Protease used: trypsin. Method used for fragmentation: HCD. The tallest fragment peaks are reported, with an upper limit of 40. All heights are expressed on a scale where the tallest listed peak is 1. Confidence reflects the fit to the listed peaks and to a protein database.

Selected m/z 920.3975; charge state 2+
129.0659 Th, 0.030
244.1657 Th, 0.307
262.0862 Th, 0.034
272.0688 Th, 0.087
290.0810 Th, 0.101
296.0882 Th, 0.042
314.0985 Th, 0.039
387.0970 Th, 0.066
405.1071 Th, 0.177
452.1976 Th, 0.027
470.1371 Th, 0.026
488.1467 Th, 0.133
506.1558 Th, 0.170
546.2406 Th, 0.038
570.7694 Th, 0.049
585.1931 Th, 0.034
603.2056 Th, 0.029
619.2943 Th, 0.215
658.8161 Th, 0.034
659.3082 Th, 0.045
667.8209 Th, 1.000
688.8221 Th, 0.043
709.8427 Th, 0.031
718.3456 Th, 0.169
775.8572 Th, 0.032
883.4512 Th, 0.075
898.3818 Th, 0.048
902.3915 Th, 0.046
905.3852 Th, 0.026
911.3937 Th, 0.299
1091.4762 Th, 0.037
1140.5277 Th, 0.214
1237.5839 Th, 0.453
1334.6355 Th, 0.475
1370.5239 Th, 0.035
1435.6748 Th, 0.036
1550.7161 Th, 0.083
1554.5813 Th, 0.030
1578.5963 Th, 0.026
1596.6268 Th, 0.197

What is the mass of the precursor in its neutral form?
From (m/z − 1.00728) × 2 we get 1838.780 Da.

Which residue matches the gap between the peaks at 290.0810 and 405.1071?
Gap 115.0261: aspartate (D), residue mass 115.0269.

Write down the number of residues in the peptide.
A total of 15 residues.

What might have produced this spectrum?
* [Acetyl]-SC[Carbamidomethyl]DTPPPC[Carbamidomethyl]PRC[Carbamidomethyl]PEPK	confident

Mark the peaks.
ion	m/z
y2	244.1657
a2	262.0862
b2-H2O	272.0688
b2	290.0810
b3-H2O	387.0970
b3	405.1071
internal-PPPC[Carbamidomethyl]	452.1976
b4-H2O	488.1467
b4	506.1558
y9^2	570.7694
b5-H2O	585.1931
b5	603.2056
y10^2	619.2943
y11-H2O^2	658.8161
y11-NH3^2	659.3082
y11^2	667.8209
y12^2	718.3456
y13^2	775.8572
y7	883.4512
parent-H2O^2	911.3937
y9	1140.5277
y10	1237.5839
y11	1334.6355
b11	1370.5239
y12	1435.6748
y13	1550.7161
b13	1596.6268